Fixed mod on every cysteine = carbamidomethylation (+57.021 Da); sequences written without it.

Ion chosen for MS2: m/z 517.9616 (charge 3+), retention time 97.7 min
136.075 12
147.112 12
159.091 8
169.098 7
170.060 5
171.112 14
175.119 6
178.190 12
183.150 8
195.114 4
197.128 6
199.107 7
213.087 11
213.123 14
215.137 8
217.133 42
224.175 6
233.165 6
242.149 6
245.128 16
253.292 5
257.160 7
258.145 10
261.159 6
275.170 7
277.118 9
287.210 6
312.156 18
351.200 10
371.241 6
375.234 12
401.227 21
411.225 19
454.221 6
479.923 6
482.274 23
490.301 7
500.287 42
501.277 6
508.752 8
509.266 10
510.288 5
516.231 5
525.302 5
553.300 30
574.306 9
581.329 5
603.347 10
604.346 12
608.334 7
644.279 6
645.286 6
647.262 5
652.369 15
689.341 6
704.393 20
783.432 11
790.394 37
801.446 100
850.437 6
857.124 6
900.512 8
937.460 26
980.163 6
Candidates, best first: {"VAAPDVVVPTLDTVR": "firm, 99%"}
PTMs: none; Elemental formula: C69H118N18O22; Theoretical neutral mass: 1550.8668 Da; Precursor mass error: -2.5 ppm; Intensity explained: 39%; Bonds covered: 9 of 14; Measured neutral mass: 1550.863 Da; Order not fixed by the main ion series: V1-A2, P4-V6, L11-D12, T13-V14
Fragment assignments: 171.11 b2, 175.12 y1, 242.15 b3, 257.16 y2-17, 312.16 int PDV, 375.23 y3, 401.23 y7^2, 411.23 int PDVV, 510.29 int PDVVV, 525.30 a6, 553.30 b6, 603.35 y5, 652.37 b7, 704.39 y6, 783.43 y7-18, 801.45 y7, 900.51 y8

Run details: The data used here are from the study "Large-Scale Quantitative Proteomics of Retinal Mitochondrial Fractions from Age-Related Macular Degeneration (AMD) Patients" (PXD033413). This one is from Homo sapiens. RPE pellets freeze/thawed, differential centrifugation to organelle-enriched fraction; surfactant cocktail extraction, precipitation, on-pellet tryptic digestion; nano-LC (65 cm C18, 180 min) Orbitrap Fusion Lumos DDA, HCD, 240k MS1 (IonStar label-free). Digestion enzyme: trypsin. The instrument in this experiment was Orbitrap Fusion Lumos.